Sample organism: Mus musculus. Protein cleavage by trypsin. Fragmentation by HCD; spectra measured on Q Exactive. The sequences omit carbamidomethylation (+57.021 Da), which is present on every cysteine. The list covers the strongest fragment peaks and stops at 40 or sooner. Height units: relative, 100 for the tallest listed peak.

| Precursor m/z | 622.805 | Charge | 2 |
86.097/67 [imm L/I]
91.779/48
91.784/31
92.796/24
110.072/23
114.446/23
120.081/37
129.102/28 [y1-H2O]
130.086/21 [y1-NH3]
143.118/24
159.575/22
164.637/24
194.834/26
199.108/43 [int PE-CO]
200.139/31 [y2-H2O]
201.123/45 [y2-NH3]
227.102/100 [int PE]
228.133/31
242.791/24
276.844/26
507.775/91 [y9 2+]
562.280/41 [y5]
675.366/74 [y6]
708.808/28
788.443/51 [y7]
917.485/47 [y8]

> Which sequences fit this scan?
DDPEILENTAK
Match confidence: 99%

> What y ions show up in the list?
y5, y6, y7, y8 and y9.

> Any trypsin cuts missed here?
No missed sites.

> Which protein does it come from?
ABPA3 (Scgb1b3, J3QJY4), residues 53 to 63.